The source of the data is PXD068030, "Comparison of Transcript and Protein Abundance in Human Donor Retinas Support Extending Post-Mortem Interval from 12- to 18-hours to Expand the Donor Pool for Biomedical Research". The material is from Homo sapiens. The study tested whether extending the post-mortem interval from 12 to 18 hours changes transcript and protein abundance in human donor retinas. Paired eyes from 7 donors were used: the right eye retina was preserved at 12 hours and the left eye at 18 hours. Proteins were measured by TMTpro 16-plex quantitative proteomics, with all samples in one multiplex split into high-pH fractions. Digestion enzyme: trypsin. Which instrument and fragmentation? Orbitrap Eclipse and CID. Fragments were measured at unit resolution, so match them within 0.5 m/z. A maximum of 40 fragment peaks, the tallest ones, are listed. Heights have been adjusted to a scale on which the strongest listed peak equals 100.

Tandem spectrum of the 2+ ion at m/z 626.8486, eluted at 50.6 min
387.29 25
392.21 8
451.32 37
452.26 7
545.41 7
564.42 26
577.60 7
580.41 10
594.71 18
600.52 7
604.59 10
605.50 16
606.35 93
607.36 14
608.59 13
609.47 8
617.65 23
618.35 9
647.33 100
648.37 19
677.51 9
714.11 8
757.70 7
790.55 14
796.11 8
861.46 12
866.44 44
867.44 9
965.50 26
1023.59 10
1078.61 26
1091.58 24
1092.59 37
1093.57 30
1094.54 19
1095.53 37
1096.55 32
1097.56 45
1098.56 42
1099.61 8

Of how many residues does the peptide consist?
Length: 8 residues.

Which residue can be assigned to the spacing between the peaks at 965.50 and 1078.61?
A difference of 113.11 is observed; it matches leucine or isoleucine (L/I), residue mass 113.08.

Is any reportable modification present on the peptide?
Yes, it is modified: a TMTpro tag on the N-terminus.

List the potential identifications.
(+304.21)-SVDMEVLR
P(correct): 98%
Could also be: none in contention

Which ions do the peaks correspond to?
387.29 y3; 392.21 b1; 606.35 b3; 607.36 b3+i; 617.65 parent-18^2; 647.33 y5; 648.37 y5+i; 861.46 y7; 866.44 b5; 867.44 b5+i; 965.50 b6; 1078.61 b7

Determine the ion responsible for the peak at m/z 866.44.
m/z 866.44 represents b5, namely the first 5 residues (SVDME), charge 1+.

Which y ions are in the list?
y3, y5 and y7.

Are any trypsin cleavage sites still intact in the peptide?
Zero missed sites.